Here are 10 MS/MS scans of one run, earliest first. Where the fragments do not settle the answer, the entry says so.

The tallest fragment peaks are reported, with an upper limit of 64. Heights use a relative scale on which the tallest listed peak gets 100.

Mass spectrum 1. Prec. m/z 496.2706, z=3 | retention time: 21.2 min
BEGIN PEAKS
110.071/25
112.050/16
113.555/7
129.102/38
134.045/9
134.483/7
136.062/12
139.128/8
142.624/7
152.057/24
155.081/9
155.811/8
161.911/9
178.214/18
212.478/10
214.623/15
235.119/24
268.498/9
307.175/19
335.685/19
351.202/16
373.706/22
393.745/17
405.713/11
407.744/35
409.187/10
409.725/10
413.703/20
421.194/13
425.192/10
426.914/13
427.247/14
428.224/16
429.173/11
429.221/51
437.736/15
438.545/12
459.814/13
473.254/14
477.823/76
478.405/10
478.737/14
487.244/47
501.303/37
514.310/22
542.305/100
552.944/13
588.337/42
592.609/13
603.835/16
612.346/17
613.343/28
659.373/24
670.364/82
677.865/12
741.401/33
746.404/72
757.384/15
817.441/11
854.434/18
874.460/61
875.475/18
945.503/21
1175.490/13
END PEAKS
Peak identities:
- 501.303: y4
- 588.337: y5
- 659.373: y6
- 746.404: y7
- 373.706: y7^2
- 817.441: y8
- 874.460: y9
- 437.736: y9^2
- 945.503: y10
- 473.254: y10^2
- 429.221: b5
- 542.305: b6
- 613.343: b7
- 307.175: b7^2
- 670.364: b8
- 335.685: b8^2
- 741.401: b9
- 129.102: y1-H2O
- 405.713: b10-H2O^2
- 514.310: a6
Ranking:
1. RGAGSIAGASASPKEK	0.99

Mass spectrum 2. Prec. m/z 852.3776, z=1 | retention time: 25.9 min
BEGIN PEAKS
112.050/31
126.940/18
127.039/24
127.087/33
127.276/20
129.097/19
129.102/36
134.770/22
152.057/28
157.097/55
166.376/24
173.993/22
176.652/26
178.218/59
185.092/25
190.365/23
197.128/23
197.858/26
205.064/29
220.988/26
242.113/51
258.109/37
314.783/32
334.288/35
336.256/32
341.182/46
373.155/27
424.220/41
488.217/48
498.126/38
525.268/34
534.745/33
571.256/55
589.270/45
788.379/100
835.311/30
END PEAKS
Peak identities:
- 185.092: b2
- 341.182: b4
- 488.217: b5
- 589.270: b6
- 424.220: b5-CH4SO
- 525.268: b6-CH4SO
- 571.256: b6-H2O
- 157.097: a2
- 788.379: parent-CH4SO
Ranking:
1. SPVGM(+15.99)TSSA	0.90

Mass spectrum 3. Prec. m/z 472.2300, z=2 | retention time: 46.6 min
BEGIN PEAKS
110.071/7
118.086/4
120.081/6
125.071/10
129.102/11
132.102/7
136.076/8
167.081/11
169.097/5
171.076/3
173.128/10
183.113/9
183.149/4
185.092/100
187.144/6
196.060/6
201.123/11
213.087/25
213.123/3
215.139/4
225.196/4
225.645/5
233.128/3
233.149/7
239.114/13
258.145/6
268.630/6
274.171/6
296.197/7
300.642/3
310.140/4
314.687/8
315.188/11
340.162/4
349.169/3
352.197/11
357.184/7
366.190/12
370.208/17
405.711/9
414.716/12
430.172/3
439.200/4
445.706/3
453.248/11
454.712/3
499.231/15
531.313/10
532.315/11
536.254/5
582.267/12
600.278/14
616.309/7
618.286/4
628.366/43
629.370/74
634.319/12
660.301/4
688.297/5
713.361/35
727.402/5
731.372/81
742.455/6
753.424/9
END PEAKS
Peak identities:
- 132.102: y1
- 233.149: y2
- 370.208: y3
- 634.319: y5
- 731.372: y6
- 366.190: y6^2
- 414.716: y7^2
- 213.087: b2
- 310.140: b3
- 215.139: y2-H2O
- 352.197: y3-H2O
- 453.248: y4-H2O
- 616.309: y5-H2O
- 713.361: y6-H2O
- 357.184: y6-H2O^2
- 405.711: y7-H2O^2
- 185.092: a2
- 239.114: internal TH
- 340.162: internal THT
- 499.231: internal PYTH
- 600.278: internal PYTHT
- 110.071: H immonium
- 136.076: Y immonium
Ranking:
1. DPPYTHTI	0.90

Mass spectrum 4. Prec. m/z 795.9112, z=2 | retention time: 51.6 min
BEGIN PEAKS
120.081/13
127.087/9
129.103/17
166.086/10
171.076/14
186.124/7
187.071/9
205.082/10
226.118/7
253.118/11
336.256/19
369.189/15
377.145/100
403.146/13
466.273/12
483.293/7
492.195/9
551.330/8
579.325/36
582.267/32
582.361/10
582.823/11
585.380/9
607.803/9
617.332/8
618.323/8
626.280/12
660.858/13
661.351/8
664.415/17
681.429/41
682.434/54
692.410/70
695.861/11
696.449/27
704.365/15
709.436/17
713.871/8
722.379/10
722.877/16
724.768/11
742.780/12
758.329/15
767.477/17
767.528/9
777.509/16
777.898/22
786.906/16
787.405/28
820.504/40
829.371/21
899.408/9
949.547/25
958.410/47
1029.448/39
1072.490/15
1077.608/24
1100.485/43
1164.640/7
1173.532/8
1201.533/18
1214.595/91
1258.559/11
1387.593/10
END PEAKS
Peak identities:
- 166.086: y1
- 253.118: y2
- 899.408: y8
- 369.189: b3
- 579.325: b5
- 692.410: b6
- 820.504: b7
- 949.547: b8
- 1077.608: b9
- 1164.640: b10
- 582.823: b10^2
- 466.273: b8-H2O^2
- 617.332: b11-H2O^2
- 704.365: b13-H2O^2
- 551.330: a5
- 664.415: a6
- 786.906: parent-H2O^2
- 787.405: parent-NH3^2
- 120.081: F immonium
Ranking:
1. (-17.03)-QTRPILKEQSSSSF	0.99

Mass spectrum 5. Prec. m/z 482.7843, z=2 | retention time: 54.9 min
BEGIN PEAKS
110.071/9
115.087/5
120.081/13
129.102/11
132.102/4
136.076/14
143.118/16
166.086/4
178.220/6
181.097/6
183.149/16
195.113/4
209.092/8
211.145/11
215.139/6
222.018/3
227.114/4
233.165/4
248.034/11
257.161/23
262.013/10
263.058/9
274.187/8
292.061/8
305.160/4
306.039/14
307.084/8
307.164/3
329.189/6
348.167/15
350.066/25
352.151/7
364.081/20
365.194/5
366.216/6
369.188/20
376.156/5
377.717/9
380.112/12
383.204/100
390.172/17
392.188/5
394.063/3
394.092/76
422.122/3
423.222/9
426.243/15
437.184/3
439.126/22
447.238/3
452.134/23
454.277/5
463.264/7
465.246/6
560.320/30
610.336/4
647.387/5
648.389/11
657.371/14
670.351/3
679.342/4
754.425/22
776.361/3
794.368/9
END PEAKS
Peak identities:
- 132.102: y1
- 366.216: y3
- 463.264: y4
- 560.320: y5
- 657.371: y6
- 329.189: y6^2
- 754.425: y7
- 377.717: y7^2
- 426.243: y8^2
- 211.145: b2
- 183.149: a2
- 110.071: H immonium
Ranking:
1. LPPPPPPHL	0.95

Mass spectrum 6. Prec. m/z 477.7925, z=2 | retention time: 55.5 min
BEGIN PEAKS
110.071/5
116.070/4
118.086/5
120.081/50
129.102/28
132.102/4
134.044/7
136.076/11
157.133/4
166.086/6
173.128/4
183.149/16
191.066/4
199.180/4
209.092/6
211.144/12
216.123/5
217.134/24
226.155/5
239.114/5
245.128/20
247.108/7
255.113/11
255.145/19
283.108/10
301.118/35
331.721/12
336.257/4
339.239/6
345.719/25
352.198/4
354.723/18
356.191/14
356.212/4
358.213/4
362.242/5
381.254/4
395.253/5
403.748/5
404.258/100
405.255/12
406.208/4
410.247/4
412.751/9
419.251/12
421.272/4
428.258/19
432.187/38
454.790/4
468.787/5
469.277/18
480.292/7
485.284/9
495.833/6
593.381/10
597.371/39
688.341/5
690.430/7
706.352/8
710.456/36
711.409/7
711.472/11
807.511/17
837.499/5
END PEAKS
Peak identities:
- 118.086: y1
- 255.145: y2
- 356.191: y3
- 469.277: y4
- 597.371: y5
- 710.456: y6
- 807.511: y7
- 404.258: y7^2
- 245.128: b2
- 358.213: b3
- 837.499: b7
- 419.251: b7^2
- 395.253: y7-H2O^2
- 410.247: b7-H2O^2
- 217.134: a2
- 468.787: parent-H2O^2
- 183.149: internal PL-CO
- 211.144: internal PL
- 239.114: internal TH
- 339.239: internal PLK
- 352.198: internal ITH
- 480.292: internal KITH
- 690.430: internal PLKITH
- 110.071: H immonium
- 120.081: F immonium
Ranking:
1. FPLKITHV	0.98

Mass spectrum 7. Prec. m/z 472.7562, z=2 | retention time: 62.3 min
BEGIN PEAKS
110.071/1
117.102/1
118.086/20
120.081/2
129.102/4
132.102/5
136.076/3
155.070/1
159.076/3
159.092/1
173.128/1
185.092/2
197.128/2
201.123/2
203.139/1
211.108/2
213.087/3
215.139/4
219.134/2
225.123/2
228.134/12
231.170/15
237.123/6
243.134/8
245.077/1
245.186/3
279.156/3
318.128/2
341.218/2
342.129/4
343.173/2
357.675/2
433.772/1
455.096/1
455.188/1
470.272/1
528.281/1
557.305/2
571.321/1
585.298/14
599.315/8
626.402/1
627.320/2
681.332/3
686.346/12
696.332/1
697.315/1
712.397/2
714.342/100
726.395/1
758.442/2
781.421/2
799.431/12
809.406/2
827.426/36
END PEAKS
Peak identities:
- 118.086: y1
- 231.170: y2
- 758.442: y6
- 343.173: b3
- 585.298: b5
- 714.342: b6
- 357.675: b6^2
- 827.426: b7
- 455.188: b4-NH3
- 696.332: b6-H2O
- 697.315: b6-NH3
- 159.076: a2
- 557.305: a5
- 686.346: a6
- 799.431: a7
- 215.139: internal EL-CO
- 225.123: internal EL-H2O
- 243.134: internal EL
- 470.272: internal AREL
- 528.281: internal RELE
Ranking:
1. DARELELV	0.85

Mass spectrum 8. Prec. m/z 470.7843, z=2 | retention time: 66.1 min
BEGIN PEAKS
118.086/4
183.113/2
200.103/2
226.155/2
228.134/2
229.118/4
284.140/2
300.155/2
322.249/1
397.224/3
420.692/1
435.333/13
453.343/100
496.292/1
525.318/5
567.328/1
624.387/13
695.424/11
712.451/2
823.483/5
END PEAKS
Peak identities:
- 118.086: y1
- 226.155: b2
- 525.318: b4
- 624.387: b5
- 695.424: b6
- 823.483: b7
- 228.134: y2-H2O
- 229.118: y2-NH3
- 300.155: y3-NH3
- 397.224: internal PWL
- 496.292: internal PWLV
- 567.328: internal PWLVA
Ranking:
1. KPWLVAQV	0.95

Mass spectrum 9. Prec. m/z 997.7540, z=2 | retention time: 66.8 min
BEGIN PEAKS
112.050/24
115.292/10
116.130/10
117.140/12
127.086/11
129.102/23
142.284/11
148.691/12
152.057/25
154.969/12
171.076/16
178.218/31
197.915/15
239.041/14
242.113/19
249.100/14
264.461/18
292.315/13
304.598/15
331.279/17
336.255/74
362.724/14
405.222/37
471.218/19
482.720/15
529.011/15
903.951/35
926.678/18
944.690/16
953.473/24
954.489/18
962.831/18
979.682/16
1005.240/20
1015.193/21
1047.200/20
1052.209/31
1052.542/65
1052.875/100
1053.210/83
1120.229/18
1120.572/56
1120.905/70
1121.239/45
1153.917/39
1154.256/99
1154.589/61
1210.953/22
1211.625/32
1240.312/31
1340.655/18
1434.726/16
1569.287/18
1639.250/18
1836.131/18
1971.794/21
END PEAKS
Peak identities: none made
Ranking: no peptide assigned

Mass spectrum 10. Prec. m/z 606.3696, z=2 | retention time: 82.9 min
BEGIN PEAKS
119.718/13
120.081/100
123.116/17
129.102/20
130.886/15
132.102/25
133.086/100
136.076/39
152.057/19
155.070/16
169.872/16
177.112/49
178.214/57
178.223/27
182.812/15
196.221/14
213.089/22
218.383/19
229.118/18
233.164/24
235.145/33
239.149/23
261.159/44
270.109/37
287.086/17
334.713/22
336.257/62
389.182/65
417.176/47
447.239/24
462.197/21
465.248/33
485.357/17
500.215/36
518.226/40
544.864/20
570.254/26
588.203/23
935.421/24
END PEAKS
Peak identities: none made
Ranking: not identified

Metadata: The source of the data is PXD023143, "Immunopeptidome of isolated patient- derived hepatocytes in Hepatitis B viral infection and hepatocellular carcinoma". The biological material was derived from Homo sapiens. Sample conditions: extract: HLA-I bound peptides (immunoprecipitation). The peptides under study were measured in the absence of a protease digestion step. Fragmentation was carried out by HCD, with Orbitrap Fusion Lumos as the instrument.